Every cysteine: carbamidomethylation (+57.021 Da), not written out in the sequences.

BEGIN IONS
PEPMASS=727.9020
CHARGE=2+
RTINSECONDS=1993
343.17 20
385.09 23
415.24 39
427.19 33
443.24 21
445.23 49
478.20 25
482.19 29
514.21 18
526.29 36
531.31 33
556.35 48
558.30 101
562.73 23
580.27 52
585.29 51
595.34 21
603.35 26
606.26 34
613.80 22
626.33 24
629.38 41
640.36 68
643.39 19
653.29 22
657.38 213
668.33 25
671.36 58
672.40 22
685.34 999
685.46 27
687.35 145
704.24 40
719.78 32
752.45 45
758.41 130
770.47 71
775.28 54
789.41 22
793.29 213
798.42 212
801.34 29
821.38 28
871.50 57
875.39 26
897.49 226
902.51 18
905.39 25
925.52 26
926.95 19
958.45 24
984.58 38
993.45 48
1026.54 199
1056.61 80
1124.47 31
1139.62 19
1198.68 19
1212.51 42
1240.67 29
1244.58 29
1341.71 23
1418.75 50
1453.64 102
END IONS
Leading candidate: ITTLEVLPPAMGGR, probability 99%
Modified residues: none; Formula: C64H111N17O19S; Calculated mass: 1453.7963 Da; Error: -4.7 ppm; Explained intensity: 53%; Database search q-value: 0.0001; Source protein: Uncharacterized protein (PDIGIT_LOCUS9160, A0A9W4UHH7); Residues: 162-175; Measured neutral mass: 1453.789 Da; Order taken from the database: P8-R14
What each peak is:
685.34,y7
343.17,y7^2
798.42,y8
897.49,y9
1026.54,y10
1139.62,y11
1240.67,y12
1341.71,y13
671.36,y13^2
558.30,b5
657.38,b6
770.47,b7
752.45,b7-H2O
629.38,a6
445.23,internal-TTLE

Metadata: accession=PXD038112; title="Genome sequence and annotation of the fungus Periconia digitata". The specimen is from Periconia digitata. Recorded for this sample: strain: Y3 (CNCM I-4278); material: mycelium. For digestion, trypsin was used. Acquisition instrument: timsTOF Pro.